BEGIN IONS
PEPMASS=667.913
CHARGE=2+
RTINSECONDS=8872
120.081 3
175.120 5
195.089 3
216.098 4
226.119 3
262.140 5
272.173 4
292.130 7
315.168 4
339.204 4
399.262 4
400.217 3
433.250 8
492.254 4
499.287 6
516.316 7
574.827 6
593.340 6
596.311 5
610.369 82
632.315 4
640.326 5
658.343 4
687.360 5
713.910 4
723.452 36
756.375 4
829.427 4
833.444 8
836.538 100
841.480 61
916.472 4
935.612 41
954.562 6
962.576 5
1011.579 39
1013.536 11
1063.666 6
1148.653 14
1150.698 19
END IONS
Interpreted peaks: 175.120 (y1 +R); 272.173 (y2 +P); 610.369 (y5 +PQI); 723.452 (y6 +I); 836.538 (y7 +L); 935.612 (y8 +V); 1150.698 (y10 +SQ); 400.217 (b4); 499.287 (b5 +V); 593.340 (y5-NH3); 216.098 (internal SQ); 226.119 (internal PQ); 315.168 (internal SQV); 339.204 (internal IPQ)
Peptide: LASQVLIPQIPR
Estimated confidence: 0.99
Close rivals: -
PTMs: none | Backbone bonds with an ion: 7 of 11 | From protein: Ribosomal protein (BN1205_030320, B9PZT4) | Position in protein: 110-121 | Species: Toxoplasma gondii | Measured neutral mass: 1333.811 Da | Termini: one end was not made by the enzyme | Residues the ladder does not order: L1-A2, S3-Q4, P8-I10

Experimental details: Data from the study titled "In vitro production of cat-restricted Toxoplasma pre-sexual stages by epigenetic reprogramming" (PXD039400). The study's record names Homo sapiens and Toxoplasma gondii RH. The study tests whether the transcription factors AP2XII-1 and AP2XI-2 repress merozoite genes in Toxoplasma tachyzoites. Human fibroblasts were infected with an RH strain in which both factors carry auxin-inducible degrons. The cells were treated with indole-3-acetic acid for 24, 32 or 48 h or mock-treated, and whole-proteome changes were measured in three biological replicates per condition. Sample conditions: strain: RH AP2XII-1 mAID / AP2XI-2 mAID; material: infected human foreskin fibroblast cells; genotype: AP2XII-1 and AP2XI-2 conditional double knockdown (auxin-inducible degron); treatment: indole-3-acetic acid (AP2 depletion); time: 48 h; medium: DMEM with 10% fetal bovine serum. The peptides come from proteins digested with trypsin. Spectra were acquired on Q Exactive HF.